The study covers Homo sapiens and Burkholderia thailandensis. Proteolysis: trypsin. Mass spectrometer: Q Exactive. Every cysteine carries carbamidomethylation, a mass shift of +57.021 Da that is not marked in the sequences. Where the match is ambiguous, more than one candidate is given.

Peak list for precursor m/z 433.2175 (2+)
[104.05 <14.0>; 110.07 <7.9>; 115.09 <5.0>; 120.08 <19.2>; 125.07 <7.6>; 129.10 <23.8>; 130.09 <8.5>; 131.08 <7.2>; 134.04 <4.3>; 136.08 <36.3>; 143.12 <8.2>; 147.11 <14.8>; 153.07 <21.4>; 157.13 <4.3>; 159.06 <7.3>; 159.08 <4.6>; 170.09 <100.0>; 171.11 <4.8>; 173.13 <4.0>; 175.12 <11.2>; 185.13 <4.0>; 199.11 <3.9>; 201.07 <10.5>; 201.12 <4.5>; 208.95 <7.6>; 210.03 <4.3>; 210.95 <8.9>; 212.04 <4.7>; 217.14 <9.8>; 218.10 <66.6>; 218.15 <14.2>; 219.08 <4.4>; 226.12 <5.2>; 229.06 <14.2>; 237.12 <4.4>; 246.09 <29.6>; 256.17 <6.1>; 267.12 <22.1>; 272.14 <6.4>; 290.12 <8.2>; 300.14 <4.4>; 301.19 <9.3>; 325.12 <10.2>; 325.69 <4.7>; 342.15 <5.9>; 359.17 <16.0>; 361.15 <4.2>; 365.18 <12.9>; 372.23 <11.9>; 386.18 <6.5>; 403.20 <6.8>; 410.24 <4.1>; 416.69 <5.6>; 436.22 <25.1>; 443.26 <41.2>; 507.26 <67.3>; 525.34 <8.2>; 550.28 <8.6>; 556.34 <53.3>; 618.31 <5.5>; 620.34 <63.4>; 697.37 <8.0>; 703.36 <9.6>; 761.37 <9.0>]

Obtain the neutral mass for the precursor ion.
Neutral mass: 864.420 Da; formula: (m/z − 1.00728) × 2.

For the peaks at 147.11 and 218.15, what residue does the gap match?
The gap is 71.04, which matches alanine (A), residue mass 71.04.

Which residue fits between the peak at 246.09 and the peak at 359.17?
Gap 113.08: leucine or isoleucine (L/I), residue mass 113.08.

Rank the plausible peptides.
NMLAAM(ox)AK
Confidence: 99%
Also possible: nothing close

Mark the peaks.
104.05 (imm. M), 129.10 (y1-18), 130.09 (y1-17), 147.11 (y1), 201.12 (y2-17), 218.10 (a2), 218.15 (y2), 229.06 (b2-17), 246.09 (b2), 256.17 (int. LAA), 290.12 (int. AAM(ox)), 301.19 (y3-64), 342.15 (b3-17), 359.17 (b3), 361.15 (int. AAM(ox)A), 365.18 (y3), 372.23 (y4-64), 403.20 (int. LAAM(ox)), 436.22 (y4), 443.26 (y5-64), 507.26 (y5), 556.34 (y6-64), 620.34 (y6)

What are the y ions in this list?
y1, y2, y3, y4, y5 and y6.

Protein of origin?
Sec translocon accessory complex subunit YajC (yajC, A0AAW9D2A8, Burkholderia thailandensis), residues 50 to 57.

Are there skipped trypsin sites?
No missed cleavages.